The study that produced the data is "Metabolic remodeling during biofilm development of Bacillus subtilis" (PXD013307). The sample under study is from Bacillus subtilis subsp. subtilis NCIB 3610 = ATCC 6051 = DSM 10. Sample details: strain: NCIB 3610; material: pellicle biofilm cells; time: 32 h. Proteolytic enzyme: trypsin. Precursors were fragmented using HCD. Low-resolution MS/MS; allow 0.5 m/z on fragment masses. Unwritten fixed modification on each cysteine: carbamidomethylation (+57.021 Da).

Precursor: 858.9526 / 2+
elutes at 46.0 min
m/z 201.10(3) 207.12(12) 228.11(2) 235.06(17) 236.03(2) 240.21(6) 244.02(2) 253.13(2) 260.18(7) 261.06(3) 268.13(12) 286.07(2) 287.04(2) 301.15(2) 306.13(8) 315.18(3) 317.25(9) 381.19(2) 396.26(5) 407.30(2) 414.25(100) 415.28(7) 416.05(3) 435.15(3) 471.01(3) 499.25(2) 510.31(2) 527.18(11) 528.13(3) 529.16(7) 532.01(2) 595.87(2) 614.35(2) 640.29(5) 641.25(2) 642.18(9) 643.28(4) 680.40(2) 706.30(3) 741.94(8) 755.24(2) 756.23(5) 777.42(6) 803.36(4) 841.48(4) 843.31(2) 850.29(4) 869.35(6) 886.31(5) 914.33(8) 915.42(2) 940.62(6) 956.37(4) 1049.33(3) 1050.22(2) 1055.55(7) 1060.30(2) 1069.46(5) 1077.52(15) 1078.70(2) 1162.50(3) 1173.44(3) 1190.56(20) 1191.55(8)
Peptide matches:
1) YAAENLDHYLIPGIK [99%]
Modifications: none | Error: +1.4 ppm | Intensity explained: 69% | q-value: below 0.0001 | Taxon: Bacillus subtilis | Observed mass: 1715.891 Da
Fragment ions:
| m/z | ion |
|---|---|
| 207.12 | a2 |
| 235.06 | b2 |
| 260.18 | y2 |
| 306.13 | b3 |
| 317.25 | y3 |
| 396.26 | y4-H2O |
| 414.25 | y4 |
| 415.28 | y4 iso1 |
| 435.15 | b4 |
| 510.31 | y5-NH3 |
| 527.18 | y5 |
| 528.13 | y5 iso1 |
| 640.29 | y6 |
| 641.25 | y6 iso1 |
| 642.18 | y11^2+ |
| 741.94 | y13^2+ |
| 914.33 | b8 |
| 915.42 | b8 iso1 |
| 940.62 | y8 |
| 1055.55 | y9 |
| 1077.52 | b9 |
| 1078.70 | b9 iso1 |
| 1162.50 | a10 |
| 1173.44 | b10-NH3 |
| 1190.56 | b10 |
| 1191.55 | b10 iso1 |